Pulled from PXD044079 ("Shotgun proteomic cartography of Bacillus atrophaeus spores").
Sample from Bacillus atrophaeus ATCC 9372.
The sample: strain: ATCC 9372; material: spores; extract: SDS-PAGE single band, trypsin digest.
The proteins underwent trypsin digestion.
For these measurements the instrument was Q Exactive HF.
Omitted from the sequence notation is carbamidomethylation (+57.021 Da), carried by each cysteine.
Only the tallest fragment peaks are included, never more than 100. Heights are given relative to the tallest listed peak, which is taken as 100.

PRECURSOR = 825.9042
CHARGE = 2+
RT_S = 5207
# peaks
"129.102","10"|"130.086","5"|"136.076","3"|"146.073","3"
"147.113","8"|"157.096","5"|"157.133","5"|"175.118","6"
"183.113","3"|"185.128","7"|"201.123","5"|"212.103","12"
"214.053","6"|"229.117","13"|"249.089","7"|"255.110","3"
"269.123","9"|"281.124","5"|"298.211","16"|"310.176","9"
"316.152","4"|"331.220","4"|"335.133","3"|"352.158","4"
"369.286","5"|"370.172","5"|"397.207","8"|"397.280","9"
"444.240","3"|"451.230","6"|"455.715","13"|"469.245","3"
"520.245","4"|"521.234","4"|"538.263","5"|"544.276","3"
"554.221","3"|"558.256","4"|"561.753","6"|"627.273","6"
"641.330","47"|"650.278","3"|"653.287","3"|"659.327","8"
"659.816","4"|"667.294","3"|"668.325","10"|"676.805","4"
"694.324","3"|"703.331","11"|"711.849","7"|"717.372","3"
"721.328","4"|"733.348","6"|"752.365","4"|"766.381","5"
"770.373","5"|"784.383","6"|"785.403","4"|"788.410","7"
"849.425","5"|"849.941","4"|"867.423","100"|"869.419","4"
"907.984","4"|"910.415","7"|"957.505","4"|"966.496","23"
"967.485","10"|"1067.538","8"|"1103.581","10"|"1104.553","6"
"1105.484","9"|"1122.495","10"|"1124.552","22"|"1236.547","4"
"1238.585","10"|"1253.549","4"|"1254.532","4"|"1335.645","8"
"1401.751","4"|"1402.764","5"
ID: IDSPNGTVPEPFSYK (0.99)
Cleavages seen: 13 of 14; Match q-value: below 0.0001; Protein match: OxdC1 (BATR1942_09125, A0ABM5LXZ9); Precursor neutral mass: 1649.794 Da
Fragment annotation: 129.102 y1-H2O, 130.086 y1-NH3, 136.076 immonium Y, 147.113 y1, 201.123 a2, 212.103 internal PN, 229.117 b2, 269.123 internal PNG, 310.176 y2, 316.152 b3, 370.172 internal PNGT, 397.207 y3, 544.276 y4, 558.256 internal PEPFS, 641.330 y5, 659.327 y12-H2O++, 659.816 y12-NH3++, 667.294 b7-H2O, 668.325 y12++, 703.331 y13-NH3++, 711.849 y13++, 752.365 y6-H2O, 766.381 b8-H2O, 770.373 y6, 784.383 b8, 849.425 y7-H2O, 867.423 y7, 966.496 y8, 1067.538 y9, 1124.552 y10, 1238.585 y11, 1335.645 y12